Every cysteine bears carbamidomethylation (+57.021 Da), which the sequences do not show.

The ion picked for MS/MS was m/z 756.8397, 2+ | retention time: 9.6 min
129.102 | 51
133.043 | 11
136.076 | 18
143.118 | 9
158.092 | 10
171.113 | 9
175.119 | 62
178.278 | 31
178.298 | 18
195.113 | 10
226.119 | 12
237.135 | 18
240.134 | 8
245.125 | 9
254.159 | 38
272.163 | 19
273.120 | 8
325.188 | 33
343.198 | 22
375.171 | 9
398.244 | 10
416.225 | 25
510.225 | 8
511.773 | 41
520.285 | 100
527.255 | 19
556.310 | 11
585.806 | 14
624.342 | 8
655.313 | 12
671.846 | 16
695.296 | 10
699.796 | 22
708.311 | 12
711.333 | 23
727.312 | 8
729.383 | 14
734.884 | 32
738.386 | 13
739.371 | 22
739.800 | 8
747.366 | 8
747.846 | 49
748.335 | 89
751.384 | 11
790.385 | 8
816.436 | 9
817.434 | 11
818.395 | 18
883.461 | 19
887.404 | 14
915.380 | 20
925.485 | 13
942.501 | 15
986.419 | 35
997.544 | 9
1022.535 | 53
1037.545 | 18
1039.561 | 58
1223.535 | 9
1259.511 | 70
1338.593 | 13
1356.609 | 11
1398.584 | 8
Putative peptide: PRGSEAGYCCLSR
Assignment confidence: very strong, 99%
Modifications: only the fixed ones | Molecular formula: C60H97N21O21S2 | Error: +2.6 ppm | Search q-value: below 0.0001 | Precursor neutral mass: 1511.665 Da | Stretches of unproven order: G3-E5, C9-S12
Annotated peaks: 1259.511 -> y11 | 175.119 -> y1 | 254.159 -> b2 | 986.419 -> y8 | 699.796 -> y12-NH3++ | 915.380 -> y7 | 527.255 -> b5 | 136.076 -> imm(Y) | 237.135 -> b2-NH3 | 655.313 -> b7 | 708.311 -> y12++ | 133.043 -> imm(C(cam)) | 158.092 -> y1-NH3 | 695.296 -> y5 | 245.125 -> y2-NH3 | 510.225 -> b5-NH3 | 1398.584 -> y12-NH3

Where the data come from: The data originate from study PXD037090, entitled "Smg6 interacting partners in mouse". The sample derives from Mus musculus. Recorded for this sample: material: chromatoid body from testis; genotype: Smg6 germ-cell conditional knockout (Ngn3-Cre); extract: DDX4 immunoprecipitation (chromatoid body isolation). Digestion enzyme: trypsin. Instrument: LTQ Orbitrap Elite, HCD.